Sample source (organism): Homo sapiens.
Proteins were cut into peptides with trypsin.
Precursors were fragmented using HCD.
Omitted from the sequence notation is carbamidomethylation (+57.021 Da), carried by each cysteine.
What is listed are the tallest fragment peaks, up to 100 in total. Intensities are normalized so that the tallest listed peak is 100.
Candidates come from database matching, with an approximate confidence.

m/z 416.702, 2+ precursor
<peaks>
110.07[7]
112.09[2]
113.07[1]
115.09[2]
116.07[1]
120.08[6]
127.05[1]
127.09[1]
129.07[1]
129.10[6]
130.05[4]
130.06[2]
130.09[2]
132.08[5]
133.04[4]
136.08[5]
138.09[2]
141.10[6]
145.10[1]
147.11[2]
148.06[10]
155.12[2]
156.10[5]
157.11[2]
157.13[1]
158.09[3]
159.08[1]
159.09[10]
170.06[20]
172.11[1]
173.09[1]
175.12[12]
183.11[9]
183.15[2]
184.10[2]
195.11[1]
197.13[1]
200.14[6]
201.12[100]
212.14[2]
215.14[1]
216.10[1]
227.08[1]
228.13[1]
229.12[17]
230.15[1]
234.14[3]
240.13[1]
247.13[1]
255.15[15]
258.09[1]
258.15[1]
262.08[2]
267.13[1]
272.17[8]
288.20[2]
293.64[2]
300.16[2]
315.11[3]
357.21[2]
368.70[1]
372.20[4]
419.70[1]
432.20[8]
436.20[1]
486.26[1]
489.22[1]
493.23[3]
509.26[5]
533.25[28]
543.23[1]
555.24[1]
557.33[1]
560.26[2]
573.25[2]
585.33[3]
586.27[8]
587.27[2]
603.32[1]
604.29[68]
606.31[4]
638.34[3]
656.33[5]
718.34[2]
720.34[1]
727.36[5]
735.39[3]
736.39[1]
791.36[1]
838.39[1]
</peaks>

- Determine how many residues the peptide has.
  A total of 7 residues.

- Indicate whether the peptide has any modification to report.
  None.

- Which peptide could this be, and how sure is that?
  DLATCPR - fairly high

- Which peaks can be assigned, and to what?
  {"imm R-17": 112.09, "imm C(cam)": 133.04, "internal AT-28": 145.10, "y1-18": 157.11, "y1-17": 158.09, "internal AT": 173.09, "y1": 175.12, "a2": 201.12, "b2": 229.12, "y2-17": 255.15, "internal CP": 258.09, "internal TC": 262.08, "y4(2+)": 267.13, "y2": 272.17, "y5-18(2+)": 293.64, "b3": 300.16, "y3": 432.20, "y4": 533.25, "y5-18": 586.27, "y5": 604.29}